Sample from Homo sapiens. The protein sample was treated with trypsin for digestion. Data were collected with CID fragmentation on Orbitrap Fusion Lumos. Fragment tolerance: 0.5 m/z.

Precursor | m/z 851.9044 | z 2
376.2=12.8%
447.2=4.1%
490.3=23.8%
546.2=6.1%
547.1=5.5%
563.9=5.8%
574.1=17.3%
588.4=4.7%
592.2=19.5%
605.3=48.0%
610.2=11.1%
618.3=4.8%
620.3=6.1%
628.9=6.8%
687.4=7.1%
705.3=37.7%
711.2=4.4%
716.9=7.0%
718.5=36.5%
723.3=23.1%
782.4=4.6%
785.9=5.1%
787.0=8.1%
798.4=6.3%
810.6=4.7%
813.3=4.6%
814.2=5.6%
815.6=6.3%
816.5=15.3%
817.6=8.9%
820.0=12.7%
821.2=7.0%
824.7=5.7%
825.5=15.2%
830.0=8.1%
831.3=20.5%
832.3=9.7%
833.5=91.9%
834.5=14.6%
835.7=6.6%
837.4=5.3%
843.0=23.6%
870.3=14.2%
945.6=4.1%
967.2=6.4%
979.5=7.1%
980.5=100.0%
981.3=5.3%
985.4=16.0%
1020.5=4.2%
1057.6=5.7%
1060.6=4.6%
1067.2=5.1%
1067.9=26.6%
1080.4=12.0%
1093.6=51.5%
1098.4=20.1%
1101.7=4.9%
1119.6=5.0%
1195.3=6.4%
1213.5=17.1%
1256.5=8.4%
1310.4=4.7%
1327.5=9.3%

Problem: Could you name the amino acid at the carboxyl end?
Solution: Lysine, symbol K.

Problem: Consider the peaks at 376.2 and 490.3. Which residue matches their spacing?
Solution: It works out to 114.1, which fits asparagine (N) (residue mass 114.0).

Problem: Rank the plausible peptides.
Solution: EDDSYLFDLDNK(+229.16)
How sure: very strong, 99%

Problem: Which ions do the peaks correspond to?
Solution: y1 (376.2); y2 (490.3); y3 (605.3); y4 (718.5); y5 (833.5); y6 (980.5); y7 (1093.6); y8 (1256.5); y8(2+) (628.9); b4 (447.2); b5 (610.2); b6 (723.3); b7 (870.3); b8 (985.4); b9 (1098.4); b10 (1213.5); b11 (1327.5); y5-NH3 (816.5); b5-H2O (592.2); b6-H2O (705.3); b9-H2O (1080.4); b11-NH3 (1310.4); precursor-H2O(2+) (843.0); y5-NH3+i (817.6); y5+i (834.5); y6+i (981.3)

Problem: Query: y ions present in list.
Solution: y1, y2, y3, y4, y5, y6, y7 and y8.